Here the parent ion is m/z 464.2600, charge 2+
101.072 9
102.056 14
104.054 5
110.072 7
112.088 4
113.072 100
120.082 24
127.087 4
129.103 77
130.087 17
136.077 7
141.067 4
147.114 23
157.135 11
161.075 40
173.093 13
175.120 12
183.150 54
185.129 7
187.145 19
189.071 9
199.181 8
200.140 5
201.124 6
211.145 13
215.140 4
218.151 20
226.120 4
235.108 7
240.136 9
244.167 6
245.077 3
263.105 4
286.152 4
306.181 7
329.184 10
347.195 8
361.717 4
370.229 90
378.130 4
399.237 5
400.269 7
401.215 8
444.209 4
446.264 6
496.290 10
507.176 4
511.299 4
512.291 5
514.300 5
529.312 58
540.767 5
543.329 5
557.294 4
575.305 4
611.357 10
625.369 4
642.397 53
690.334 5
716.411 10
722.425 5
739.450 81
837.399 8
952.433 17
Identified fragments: Imm-E 102.056, Imm-M 104.054, Imm-R-NH3 112.088, y1-H2O 129.103, y1-NH3 130.087, y1 147.114, a2 161.075, int(PI-CO) 183.150, b2 189.071, int(PI) 211.145, y2 244.167, int(ER) 286.152, y6-NH3++ 361.717, y6++ 370.229, int(IER) 399.237, y3 400.269, int(PIER) 496.290, y4-H2O 511.299, y4 529.312, y5-NH3 625.369, y5 642.397, y6-NH3 722.425, y6 739.450
Best hit: GMPIERPK [high, 99%]
Modified residues: none; Precursor mass error: +5.0 ppm; Backbone bonds with an ion: 6 of 7; Taxon: Candida albicans; Order taken from the database: G1-M2

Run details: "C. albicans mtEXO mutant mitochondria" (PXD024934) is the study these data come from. Species: Candida albicans. The sample was digested using trypsin. The mass spectrometer used was LTQ Orbitrap Elite, with HCD as the fragmentation method.